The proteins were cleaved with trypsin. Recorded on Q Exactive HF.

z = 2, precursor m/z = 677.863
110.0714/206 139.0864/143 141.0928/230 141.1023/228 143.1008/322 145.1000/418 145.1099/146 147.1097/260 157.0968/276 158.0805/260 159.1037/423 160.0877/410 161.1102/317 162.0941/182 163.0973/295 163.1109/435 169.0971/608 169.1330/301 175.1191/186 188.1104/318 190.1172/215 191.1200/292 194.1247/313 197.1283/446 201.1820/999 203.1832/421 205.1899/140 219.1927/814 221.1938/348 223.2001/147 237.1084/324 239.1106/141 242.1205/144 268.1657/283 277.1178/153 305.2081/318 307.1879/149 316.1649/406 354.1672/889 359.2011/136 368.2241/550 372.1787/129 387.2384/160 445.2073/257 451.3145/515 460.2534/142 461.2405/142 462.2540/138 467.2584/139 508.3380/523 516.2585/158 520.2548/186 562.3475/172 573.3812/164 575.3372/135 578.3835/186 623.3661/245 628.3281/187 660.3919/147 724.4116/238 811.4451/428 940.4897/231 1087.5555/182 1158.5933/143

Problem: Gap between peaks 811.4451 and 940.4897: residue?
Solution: The interval measures 129.0446 and matches glutamate (E), residue mass 129.0426.

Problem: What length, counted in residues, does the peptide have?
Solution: Length: 10 residues.

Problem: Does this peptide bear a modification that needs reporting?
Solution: Yes. What should be reported: an iTRAQ 8-plex tag on K10.

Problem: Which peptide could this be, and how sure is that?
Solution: {"VPAFESTDGK[+304.2054]": "near certain, 99%"}

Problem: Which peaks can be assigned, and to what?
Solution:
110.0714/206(?) 139.0864/143(?) 141.0928/230(?) 141.1023/228(?) 143.1008/322(?) 145.1000/418(?) 145.1099/146(?) 147.1097/260(?) 157.0968/276(?) 158.0805/260(?) 159.1037/423(?) 160.0877/410(?) 161.1102/317(?) 162.0941/182(?) 163.0973/295(?) 163.1109/435(?) 169.0971/608(?) 169.1330/301(a2) 175.1191/186(?) 188.1104/318(?) 190.1172/215(?) 191.1200/292(?) 194.1247/313(?) 197.1283/446(b2) 201.1820/999(?) 203.1832/421(?) 205.1899/140(?) 219.1927/814(?) 221.1938/348(?) 223.2001/147(?) 237.1084/324(?) 239.1106/141(?) 242.1205/144(?) 268.1657/283(b3) 277.1178/153(?) 305.2081/318(?) 307.1879/149(?) 316.1649/406(internal-PAF) 354.1672/889(?) 359.2011/136(?) 368.2241/550(?) 372.1787/129(?) 387.2384/160(?) 445.2073/257(internal-PAFE) 451.3145/515(y1) 460.2534/142(?) 461.2405/142(?) 462.2540/138(?) 467.2584/139(?) 508.3380/523(y2) 516.2585/158(?) 520.2548/186(?) 562.3475/172(?) 573.3812/164(?) 575.3372/135(?) 578.3835/186(?) 623.3661/245(y3) 628.3281/187(y9++) 660.3919/147(?) 724.4116/238(y4) 811.4451/428(y5) 940.4897/231(y6) 1087.5555/182(y7) 1158.5933/143(y8)

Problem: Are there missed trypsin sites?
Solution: Missed cleavages: none.

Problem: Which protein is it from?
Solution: Elongation factor 1-gamma (C7M84_022687, A0A3R7NDA8), residues 54 to 63.